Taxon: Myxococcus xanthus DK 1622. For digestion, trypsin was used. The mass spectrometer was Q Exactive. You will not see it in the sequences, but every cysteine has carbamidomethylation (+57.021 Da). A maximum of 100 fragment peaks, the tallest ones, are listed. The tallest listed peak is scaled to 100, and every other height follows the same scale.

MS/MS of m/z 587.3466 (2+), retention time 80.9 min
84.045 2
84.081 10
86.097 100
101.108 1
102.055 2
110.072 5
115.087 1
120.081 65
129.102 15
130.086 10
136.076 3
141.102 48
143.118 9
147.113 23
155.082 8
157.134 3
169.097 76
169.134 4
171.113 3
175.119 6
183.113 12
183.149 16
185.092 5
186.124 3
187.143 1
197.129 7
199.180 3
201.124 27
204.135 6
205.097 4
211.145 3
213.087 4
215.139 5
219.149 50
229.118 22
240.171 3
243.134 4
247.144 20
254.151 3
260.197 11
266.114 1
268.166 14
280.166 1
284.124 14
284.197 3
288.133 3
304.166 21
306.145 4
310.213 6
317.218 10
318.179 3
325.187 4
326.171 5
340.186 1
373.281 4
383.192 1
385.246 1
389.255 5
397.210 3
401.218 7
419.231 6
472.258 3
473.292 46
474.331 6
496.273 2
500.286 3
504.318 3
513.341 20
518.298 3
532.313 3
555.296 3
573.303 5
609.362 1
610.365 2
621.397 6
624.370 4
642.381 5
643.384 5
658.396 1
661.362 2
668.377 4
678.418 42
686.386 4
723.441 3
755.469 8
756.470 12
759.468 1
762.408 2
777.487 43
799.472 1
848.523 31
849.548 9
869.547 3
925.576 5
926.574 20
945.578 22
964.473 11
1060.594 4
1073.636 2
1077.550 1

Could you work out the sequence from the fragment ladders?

At charge 2+, a precursor m/z of 587.3466 gives a neutral mass of 1172.679 Da.

y ladder (C-terminus first), start = water + proton (19.018):
y1 147.113: +128.095 = K
y2 260.197: +113.084 = L/I
y3 373.281: +113.084 = L/I
y4 474.331: +101.050 = T
y5 621.397: +147.066 = F
y6 678.418: +57.021 = G
y7 777.487: +99.069 = V
y8 848.523: +71.036 = A
y9 945.578: +97.055 = P
y10 1060.594: +115.016 = D
From the last y ion up to MH+: 113.09 = L/I

b series from the N-terminal end, starting value H+ (1.007):
b2 229.118: +228.111 = possibly D + L/I, or E + V, or M + P (order not shown)
b3 326.171: +97.053 = P
b4 397.210: +71.039 = A
b5 496.273: +99.063 = V

IDPAVGFTLLK is the matched peptide, and its calculated mass is 1172.681 Da. The ladders do not distinguish L from I.

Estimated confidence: almost certain, 99%
Assigned peaks: 147.113: y1; 260.197: y2; 373.281: y3; 474.331: y4; 621.397: y5; 678.418: y6; 777.487: y7; 848.523: y8; 945.578: y9; 473.292: y9++; 1060.594: y10; 229.118: b2; 326.171: b3; 397.210: b4; 496.273: b5; 129.102: y1-H2O; 130.086: y1-NH3; 201.124: a2; 141.102: PA-CO internal; 143.118: AV-CO internal; 169.097: PA internal; 171.113: AV internal; 185.092: DP-CO internal; 187.143: TL-CO internal; 197.129: TL-H2O internal; 205.097: GF internal; 213.087: DP internal; 215.139: TL internal; 268.166: PAV internal; 284.124: DPA internal; 288.133: GFT-H2O internal; 306.145: GFT internal; 325.187: PAVG internal; 383.192: DPAV internal; 419.231: GFTL internal; 472.258: PAVGF internal; 573.303: PAVGFT internal; 84.081: imm(K-NH3); 86.097: imm(L/I); 101.108: imm(K); 120.081: imm(F)
Apparently also in the isolation window: VFGIIEPVLGK, 2+, precursor 586.36. Ions: 204.135: y2; 247.144: b2; 304.166: b3; 317.218: y3; 513.341: y5; 642.381: y6; 755.469: y7; 925.576: y9